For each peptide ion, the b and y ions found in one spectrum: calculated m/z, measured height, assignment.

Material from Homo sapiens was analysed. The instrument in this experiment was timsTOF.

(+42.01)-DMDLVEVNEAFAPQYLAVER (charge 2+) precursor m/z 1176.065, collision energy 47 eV
403.230	63	y3
404.112	66	b3
474.267	95	y4
517.196	100	b4
587.351	26	y5
616.265	69	b5
745.307	48	b6
844.376	66	b7
975.526	51	y8
1046.563	38	y9
1087.461	34	b9
1158.498	34	b10
1193.631	22	y10
1264.668	29	y11
1305.567	36	b11
1376.604	20	b12
1393.711	38	y12
1601.715	30	b14

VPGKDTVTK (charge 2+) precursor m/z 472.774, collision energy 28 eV
248.160	27	y2
448.277	12	y4
497.272	10	b5
563.304	8	y5
598.320	12	b6
691.398	7	y6
697.388	6	b7
748.420	100	y7
798.436	6	b8
845.473	33	y8

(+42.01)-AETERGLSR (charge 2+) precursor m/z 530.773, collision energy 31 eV
243.098	86	b2
344.145	100	b3
432.257	75	y4
717.400	68	y6
818.448	81	y7
886.427	83	b8
947.490	23	y8

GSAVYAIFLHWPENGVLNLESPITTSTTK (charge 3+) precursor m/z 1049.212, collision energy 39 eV
436.240	99	y4
478.230	50	b5
537.288	47	y5
549.267	88	b6
638.336	38	y6
662.351	50	b7
702.883	47	y13^2+
821.904	75	b15^2+
848.472	62	y8
922.503	65	b9
935.504	32	y9
985.002	72	b18^2+
1041.544	59	b19^2+
1064.547	54	y10
1106.065	41	b20^2+
1112.566	100	y20^2+
1149.581	25	b21^2+
1169.108	66	y21^2+
1291.674	21	y12
1342.694	58	b12